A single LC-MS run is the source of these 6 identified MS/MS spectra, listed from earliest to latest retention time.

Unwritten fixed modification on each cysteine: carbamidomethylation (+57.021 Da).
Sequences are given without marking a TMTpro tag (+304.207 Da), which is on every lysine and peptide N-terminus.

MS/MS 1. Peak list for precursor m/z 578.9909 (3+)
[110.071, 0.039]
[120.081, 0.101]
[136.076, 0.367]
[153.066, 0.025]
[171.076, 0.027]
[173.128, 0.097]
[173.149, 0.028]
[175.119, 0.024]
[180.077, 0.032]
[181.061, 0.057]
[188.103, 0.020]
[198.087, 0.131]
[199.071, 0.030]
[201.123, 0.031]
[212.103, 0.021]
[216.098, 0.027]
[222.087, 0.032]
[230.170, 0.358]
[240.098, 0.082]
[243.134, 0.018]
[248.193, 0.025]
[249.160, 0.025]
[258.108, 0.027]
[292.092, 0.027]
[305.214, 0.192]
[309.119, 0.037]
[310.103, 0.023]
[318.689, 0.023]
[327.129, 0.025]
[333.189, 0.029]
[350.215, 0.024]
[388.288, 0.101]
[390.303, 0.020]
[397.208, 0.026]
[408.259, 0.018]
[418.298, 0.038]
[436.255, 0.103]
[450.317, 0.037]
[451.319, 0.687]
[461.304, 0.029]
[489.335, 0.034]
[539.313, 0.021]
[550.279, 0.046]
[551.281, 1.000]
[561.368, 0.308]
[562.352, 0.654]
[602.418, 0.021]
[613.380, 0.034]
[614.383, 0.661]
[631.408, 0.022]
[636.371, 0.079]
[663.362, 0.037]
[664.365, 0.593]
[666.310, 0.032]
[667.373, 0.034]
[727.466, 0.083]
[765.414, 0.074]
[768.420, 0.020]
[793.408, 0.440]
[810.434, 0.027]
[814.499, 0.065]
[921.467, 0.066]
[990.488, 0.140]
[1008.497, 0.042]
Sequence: MDIEQSLYK (0.99)
Fragment matches: b2 = 551.28, y1 = 451.32, y2 = 614.38, b3 = 664.37, b4 = 793.41, Imm-Y = 136.08, cleaved tag = 305.21, b6-18 = 990.49, int QS-18 = 198.09, b1 = 436.26, int SL-28 = 173.13, y3 = 727.47, int EQ-18 = 240.10, a3 = 636.37, a4 = 765.41, b5 = 921.47, y4 = 814.50, b6 = 1008.50, int SL = 201.12, int QS = 216.10, int EQ = 258.11, int QS-28 = 188.10, int IE = 243.13, a1 = 408.26

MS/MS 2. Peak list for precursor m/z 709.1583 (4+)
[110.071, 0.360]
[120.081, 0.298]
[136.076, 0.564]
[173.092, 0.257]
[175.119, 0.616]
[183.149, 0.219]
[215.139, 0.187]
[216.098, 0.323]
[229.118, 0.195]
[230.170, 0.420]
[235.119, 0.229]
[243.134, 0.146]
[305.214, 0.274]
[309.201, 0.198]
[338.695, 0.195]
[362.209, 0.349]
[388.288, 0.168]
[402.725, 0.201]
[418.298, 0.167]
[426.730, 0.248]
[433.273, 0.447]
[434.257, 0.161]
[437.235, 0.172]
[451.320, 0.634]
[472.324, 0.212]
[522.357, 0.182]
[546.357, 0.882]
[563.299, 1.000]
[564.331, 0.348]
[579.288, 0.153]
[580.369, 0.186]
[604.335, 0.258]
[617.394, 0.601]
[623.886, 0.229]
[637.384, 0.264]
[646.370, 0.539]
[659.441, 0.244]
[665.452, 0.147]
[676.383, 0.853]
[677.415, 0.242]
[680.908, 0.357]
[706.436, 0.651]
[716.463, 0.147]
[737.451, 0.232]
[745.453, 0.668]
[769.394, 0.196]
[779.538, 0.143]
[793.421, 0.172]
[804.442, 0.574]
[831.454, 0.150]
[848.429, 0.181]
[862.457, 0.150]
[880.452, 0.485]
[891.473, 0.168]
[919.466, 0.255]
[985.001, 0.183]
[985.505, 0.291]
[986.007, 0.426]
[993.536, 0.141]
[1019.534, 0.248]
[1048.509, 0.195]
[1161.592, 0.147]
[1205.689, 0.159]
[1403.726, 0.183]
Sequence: EELQSQVELLNSFEKK (0.99)
Fragment matches: b2 = 563.30, b3 = 676.38, y1 = 451.32, b4 = 804.44, y6^2 = 680.91, Imm-F = 120.08, cleaved tag = 305.21, b6 = 1019.53, y7^2 = 737.45, y5^2 = 623.89, y4^2 = 580.37, b5 = 891.47, b1 = 434.26
Probably co-isolated: RFDEILEASDGIMVAR, 3+, precursor 709.38. Ions: y1 = 175.12, y6 = 646.37, y8 = 848.43, y9 = 919.47, y10 = 1048.51, y11 = 1161.59, y13 = 1403.73

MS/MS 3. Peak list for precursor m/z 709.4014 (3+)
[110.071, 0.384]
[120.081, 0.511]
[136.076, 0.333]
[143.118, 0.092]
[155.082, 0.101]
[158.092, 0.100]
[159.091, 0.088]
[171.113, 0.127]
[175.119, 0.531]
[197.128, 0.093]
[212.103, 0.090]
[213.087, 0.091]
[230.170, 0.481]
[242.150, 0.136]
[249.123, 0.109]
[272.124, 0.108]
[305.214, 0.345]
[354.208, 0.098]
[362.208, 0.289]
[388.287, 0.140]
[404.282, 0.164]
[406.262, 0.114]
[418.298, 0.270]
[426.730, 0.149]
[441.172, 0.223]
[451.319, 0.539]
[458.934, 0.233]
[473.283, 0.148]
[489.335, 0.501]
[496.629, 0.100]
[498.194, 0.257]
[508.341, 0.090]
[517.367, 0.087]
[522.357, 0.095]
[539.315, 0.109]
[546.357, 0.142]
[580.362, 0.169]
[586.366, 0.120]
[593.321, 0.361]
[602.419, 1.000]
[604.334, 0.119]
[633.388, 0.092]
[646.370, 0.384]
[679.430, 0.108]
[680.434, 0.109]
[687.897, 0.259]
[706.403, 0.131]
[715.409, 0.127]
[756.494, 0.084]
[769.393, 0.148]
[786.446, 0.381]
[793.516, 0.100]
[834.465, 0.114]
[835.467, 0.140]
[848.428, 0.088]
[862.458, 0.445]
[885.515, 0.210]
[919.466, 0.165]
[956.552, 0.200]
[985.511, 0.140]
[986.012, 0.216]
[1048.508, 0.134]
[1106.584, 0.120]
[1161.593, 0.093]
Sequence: LALPGGGGDGAAVAEIGALGR (0.99)
Fragment matches: b3 = 602.42, y1 = 175.12, b2 = 489.34, y8 = 786.45, cleaved tag = 305.21, b1 = 418.30, int PGGGGD = 441.17, y9 = 885.52, y10 = 956.55, y5 = 473.28, int AAV = 242.15, y7 = 715.41, y6 = 586.37, y1-17 = 158.09, int PGG = 212.10, b5 = 756.49
Probably co-isolated: RFDEILEASDGIMVAR, 3+, precursor 709.38. Ions: y6 = 646.37, y8 = 848.43, y9 = 919.47, y10 = 1048.51, y11 = 1161.59

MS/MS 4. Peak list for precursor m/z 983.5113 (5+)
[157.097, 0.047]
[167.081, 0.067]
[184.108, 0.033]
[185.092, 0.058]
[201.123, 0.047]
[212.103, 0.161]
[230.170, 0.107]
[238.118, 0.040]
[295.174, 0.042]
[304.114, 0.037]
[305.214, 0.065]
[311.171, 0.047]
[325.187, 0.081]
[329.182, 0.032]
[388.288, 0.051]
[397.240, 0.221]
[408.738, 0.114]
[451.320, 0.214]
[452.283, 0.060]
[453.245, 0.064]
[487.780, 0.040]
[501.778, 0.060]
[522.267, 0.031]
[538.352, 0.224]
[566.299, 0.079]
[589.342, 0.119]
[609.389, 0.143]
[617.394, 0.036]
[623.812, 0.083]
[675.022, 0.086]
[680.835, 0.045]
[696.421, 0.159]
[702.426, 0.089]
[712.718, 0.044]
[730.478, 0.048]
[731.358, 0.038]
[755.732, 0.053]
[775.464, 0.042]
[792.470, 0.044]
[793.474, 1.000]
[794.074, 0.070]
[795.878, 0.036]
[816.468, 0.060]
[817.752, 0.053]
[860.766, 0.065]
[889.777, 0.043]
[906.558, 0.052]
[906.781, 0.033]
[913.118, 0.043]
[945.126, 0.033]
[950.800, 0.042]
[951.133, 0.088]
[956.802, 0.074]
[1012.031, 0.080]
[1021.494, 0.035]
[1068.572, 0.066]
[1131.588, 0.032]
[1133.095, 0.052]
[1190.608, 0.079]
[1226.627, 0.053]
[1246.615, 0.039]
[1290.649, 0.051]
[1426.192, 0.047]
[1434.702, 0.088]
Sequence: FHINWEDNTEKLEDAESSNPNLQSLLSTDALPSASK (0.99)
Fragment matches: y5 = 793.47, y2 = 538.35, y5^2 = 397.24, y1 = 451.32, int NP = 212.10, y4 = 696.42, y3 = 609.39, b2 = 589.34, b4^2 = 408.74, b3 = 702.43, b19^2 = 1434.70, b11^3 = 675.02, b7^2 = 623.81, int PNL = 325.19, b11^2 = 1012.03, b14^2 = 1190.61, b6^2 = 566.30, b19^3 = 956.80, b14^3 = 794.07, int PS-18 = 167.08, b12^2 = 1068.57, b16^3 = 860.77, cleaved tag = 305.21, int PNLQ = 453.25, b5^2 = 501.78, b1 = 452.28, b4 = 816.47, int PS = 185.09, b13^3 = 755.73, b15^3 = 817.75, b13^2 = 1133.10, y6 = 906.56, b16^2 = 1290.65, int SL = 201.12, int PS-28 = 157.10, int LQS-18 = 311.17, b19-17^2 = 1426.19, b8^2 = 680.84, b12^3 = 712.72, b17^3 = 889.78, y5-18 = 775.46, b2^2 = 295.17, b7 = 1246.62, b9^2 = 731.36, int ESS = 304.11, b10^2 = 795.88, int NP-28 = 184.11, b6 = 1131.59, int LQS = 329.18

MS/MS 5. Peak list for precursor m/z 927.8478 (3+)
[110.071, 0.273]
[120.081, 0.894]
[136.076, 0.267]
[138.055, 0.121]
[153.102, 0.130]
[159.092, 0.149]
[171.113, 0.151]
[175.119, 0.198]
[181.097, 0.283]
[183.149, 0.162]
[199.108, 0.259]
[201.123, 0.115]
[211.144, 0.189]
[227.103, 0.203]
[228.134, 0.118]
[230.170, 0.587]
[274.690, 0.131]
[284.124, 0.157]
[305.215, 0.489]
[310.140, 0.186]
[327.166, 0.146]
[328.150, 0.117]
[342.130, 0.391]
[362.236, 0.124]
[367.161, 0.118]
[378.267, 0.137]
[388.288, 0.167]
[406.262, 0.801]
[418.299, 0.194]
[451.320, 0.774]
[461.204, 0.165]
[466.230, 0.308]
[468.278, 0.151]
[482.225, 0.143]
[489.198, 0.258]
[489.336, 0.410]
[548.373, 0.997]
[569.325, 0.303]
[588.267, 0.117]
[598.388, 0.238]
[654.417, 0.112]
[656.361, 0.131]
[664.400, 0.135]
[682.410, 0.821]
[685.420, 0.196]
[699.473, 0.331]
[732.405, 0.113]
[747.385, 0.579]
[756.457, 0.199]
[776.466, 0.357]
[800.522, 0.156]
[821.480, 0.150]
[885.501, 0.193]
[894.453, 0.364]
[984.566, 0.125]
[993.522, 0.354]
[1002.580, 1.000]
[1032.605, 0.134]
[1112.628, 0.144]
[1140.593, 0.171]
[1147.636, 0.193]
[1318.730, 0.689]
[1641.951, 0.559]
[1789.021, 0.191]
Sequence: TPEDFVFPLLPNEELREK (0.90)
Fragment matches: Imm-F = 120.08, b1 = 406.26, y1 = 451.32, y8 = 1318.73, b4 = 747.39, y11 = 1641.95, cleaved tag = 305.22, int PED = 342.13, b5 = 894.45, b6 = 993.52, int PEDF = 489.20, y12 = 1789.02, b7 = 1140.59, y11^2 = 821.48, a1 = 378.27, int PEDFV = 588.27

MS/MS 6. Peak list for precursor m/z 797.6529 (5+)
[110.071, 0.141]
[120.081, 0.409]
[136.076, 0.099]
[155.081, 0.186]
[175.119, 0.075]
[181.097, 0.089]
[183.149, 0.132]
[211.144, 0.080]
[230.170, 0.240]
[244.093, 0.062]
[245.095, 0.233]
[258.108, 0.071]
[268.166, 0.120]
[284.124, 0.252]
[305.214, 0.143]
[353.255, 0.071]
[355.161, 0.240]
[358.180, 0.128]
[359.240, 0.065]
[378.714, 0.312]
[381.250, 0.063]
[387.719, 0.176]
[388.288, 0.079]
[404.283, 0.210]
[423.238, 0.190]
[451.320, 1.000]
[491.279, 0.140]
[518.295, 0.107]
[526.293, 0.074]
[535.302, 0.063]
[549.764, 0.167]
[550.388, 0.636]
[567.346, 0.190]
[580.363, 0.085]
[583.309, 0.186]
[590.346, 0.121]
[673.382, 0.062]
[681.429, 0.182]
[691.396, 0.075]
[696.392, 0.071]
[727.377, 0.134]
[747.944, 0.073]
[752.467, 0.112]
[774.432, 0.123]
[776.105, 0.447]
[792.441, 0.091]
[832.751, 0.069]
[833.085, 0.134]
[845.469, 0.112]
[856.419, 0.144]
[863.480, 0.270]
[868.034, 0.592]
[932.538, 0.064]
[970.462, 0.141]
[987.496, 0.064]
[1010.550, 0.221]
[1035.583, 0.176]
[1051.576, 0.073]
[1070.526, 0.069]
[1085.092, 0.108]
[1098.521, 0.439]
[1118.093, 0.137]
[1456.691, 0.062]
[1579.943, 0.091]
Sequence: ADVTTAFPTLGTDQVSELVPGKEELNIVK (0.90)
Fragment matches: y1 = 451.32, y2 = 550.39, y10^2 = 868.03, Imm-F = 120.08, b6 = 863.48, b7 = 1010.55, cleaved tag = 305.21, b2 = 491.28, b5-18 = 774.43, b3 = 590.35, b6-18 = 845.47, b5 = 792.44, b4 = 691.40, b4-18 = 673.38
Probably co-isolated: VYCENQPM(+15.99)LPIGLSDIPGEAMVK, 4+, precursor 797.17. Ions: b2 = 567.35, y3 = 681.43, b3 = 727.38, y4 = 752.47, b4 = 856.42, b5 = 970.46, y7 = 1035.58, b6 = 1098.52

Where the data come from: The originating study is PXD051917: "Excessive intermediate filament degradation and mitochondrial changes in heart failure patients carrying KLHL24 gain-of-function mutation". Sample: Homo sapiens. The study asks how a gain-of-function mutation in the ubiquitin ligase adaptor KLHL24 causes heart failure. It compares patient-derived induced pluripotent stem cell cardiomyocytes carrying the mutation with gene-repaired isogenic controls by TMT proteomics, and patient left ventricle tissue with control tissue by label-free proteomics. The proteins had been digested by trypsin. Peptides were fragmented with HCD and the spectra were recorded on Orbitrap Exploris 480.